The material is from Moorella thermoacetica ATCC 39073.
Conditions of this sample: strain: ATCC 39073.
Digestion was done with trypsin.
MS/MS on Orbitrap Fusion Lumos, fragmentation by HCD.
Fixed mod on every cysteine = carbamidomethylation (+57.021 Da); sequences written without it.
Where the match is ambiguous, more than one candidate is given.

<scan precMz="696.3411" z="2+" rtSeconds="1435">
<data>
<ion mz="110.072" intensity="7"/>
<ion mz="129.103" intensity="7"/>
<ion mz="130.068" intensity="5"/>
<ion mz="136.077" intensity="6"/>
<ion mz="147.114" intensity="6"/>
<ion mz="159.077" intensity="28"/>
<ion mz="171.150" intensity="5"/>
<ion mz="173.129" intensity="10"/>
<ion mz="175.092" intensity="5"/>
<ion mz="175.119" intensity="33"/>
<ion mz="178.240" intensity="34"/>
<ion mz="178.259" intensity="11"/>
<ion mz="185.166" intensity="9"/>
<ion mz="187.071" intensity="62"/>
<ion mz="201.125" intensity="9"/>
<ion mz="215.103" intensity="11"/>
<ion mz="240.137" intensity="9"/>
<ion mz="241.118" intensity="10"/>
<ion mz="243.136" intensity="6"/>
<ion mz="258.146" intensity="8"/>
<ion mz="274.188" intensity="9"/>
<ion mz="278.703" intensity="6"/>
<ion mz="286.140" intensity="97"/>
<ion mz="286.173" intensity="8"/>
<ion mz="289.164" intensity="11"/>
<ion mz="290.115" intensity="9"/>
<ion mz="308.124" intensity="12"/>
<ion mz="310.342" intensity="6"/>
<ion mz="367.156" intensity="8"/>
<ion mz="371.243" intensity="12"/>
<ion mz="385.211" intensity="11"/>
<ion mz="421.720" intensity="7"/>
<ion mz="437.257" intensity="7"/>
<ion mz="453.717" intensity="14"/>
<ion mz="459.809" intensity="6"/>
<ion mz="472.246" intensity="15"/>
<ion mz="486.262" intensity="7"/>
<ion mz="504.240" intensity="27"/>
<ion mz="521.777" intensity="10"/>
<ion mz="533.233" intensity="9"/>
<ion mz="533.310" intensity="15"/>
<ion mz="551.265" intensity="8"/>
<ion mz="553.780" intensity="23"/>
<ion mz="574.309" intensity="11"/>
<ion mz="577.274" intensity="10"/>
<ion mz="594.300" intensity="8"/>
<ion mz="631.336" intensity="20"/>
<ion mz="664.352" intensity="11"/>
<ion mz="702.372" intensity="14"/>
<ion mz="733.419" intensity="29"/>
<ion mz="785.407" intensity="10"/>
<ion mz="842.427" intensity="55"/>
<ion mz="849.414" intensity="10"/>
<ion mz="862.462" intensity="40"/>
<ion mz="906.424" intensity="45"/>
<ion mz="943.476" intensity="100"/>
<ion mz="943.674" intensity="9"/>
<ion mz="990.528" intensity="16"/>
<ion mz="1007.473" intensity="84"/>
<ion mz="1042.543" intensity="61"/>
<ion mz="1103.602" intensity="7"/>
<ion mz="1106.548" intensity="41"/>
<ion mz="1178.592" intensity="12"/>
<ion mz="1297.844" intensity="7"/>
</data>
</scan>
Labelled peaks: 110.072 (H immonium); 136.077 (Y immonium); 159.077 (a2); 173.129 (int VT-CO); 175.119 (y1); 187.071 (b2); 201.125 (int VT); 258.146 (a3); 274.188 (y2); 286.140 (b3); 385.211 (b4); 421.720 (y8-CH4SO++); 437.257 (y3); 453.717 (y8++); 472.246 (y9-CH4SO++); 486.262 (b5); 504.240 (y9++); 521.777 (y10-CH4SO++); 553.780 (y10++); 574.309 (y4); 594.300 (y11-H2O++); 631.336 (y5); 702.372 (y6); 785.407 (y7-CH4SO); 842.427 (y8-CH4SO); 849.414 (y7); 906.424 (y8); 943.476 (y9-CH4SO); 1007.473 (y9); 1042.543 (y10-CH4SO); 1106.548 (y10)
Peptide call: DAVVTGM(ox)AGHYVR - confident, 99%
PTMs: oxidation on M7; Precursor error: +0.9 ppm; Intensity explained: 70%; Bonds covered: 11 of 12